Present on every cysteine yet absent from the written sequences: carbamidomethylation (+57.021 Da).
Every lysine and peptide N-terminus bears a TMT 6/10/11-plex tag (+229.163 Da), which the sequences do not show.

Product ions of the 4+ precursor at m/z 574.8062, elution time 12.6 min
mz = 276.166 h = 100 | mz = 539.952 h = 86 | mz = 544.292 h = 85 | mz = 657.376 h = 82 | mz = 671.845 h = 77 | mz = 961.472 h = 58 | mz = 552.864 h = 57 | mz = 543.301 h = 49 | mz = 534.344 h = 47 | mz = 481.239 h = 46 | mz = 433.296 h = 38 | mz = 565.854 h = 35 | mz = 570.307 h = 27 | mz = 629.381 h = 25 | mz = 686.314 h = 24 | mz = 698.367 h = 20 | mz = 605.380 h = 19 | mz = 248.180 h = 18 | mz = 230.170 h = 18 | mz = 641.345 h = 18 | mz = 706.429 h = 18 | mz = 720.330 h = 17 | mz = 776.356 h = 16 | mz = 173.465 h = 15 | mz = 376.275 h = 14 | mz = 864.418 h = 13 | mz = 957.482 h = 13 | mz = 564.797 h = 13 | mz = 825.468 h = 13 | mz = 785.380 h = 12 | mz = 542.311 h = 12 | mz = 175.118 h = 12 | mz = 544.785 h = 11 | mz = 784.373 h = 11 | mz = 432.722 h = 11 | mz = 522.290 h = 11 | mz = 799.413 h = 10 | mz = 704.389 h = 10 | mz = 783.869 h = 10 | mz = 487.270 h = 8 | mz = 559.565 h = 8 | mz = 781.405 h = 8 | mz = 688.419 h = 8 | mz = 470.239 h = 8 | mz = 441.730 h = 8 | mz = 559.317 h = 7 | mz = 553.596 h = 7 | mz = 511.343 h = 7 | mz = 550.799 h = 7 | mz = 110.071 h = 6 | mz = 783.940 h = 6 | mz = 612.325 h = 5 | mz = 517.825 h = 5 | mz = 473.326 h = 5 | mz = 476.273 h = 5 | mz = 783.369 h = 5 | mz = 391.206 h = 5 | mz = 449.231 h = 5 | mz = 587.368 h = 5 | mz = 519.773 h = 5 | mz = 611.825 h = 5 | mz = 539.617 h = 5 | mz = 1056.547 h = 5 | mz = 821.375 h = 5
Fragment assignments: 230.170 = cleaved tag, 376.275 = y1, 433.296 = y2, 534.344 = y3, 542.311 = a4, 570.307 = b4, 587.368 = y4-H2O, 605.380 = y4, 611.825 = y11-H2O²⁺, 612.325 = y11-H2O²⁺ isotope, 641.345 = b5, 688.419 = y5-H2O, 698.367 = b6, 706.429 = y5, 781.405 = b7-H2O, 799.413 = b7, 957.482 = b9, 1056.547 = b10
Best hit: DGPAAGTTGVSTSSTATATGK
ID confidence: 0.99
Modified residues: only the fixed ones | Molecular formula: C89[13C]8H164N24[15N]2O37 | Calculated mass: 2295.1960 Da | Precursor mass error: -0.1 ppm | Share of listed intensity explained: 22% | Bond coverage: 11 of 20 | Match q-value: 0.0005 | Protein's organism: Chaetomium thermophilum | Neutral mass: 2295.196 Da | Residues whose order the peaks leave open: D1-A4, T8-G9, S11-A16

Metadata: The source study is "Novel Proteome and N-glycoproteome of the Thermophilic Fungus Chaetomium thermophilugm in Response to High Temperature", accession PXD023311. The analysed material came from Thermochaetoides thermophila. Experimental condition: strain: CGMCC 3.17990; material: mycelium; medium: CCM medium; time: 3 days growth; temperature: 30, 50 and 55 °C mixed in one TMT set; fraction: 16. Digestion of the proteins employed trypsin. Fragmentation: HCD; instrument: Q Exactive Plus.